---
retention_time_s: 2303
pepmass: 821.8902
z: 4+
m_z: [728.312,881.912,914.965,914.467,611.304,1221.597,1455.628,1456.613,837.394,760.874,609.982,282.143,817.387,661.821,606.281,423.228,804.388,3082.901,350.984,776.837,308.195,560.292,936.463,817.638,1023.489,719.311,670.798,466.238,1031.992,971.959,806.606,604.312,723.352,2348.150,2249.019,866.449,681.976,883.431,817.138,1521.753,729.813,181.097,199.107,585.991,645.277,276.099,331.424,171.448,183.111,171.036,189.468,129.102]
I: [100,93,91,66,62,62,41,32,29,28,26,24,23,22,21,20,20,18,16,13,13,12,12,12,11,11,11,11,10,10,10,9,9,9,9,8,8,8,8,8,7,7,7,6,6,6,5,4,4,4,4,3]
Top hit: [+42.0106]-RGPDETKEEEEDPPLPTTPTSVNYHFTR, highly likely, 90%
Modified residues: acetylation on the N-terminus
Calculated monoisotopic mass: 3283.5269 Da
Precursor mass error: +1.4 ppm
Share of listed intensity explained: 47%
Bonds covered: 10 of 27
Source protein: S-adenosylmethionine-dependent nucleotide dehydratase RSAD2 (RSAD2, Q8WXG1)
Protein positions: 54-81
Species: Homo sapiens
Precursor neutral mass: 3283.532 Da
Order taken from the database: R1-D12, P13-L15, P16-T17, P19-T20, F26-R28
Annotation:
internal PPL: 308.20
y3+: 423.23
y4+: 560.29
y16+++: 609.98
y10++: 611.30
y11++: 661.82
y5+: 723.35
y13++: 760.87
p-H2O++++: 817.39
p-NH3++++: 817.64
y6+: 837.39
y16++: 914.47
y16++ isotope: 914.97
y7+: 936.46
y8+: 1023.49
y10+: 1221.60

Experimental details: The sample comes from Homo sapiens. Fragmentation by HCD.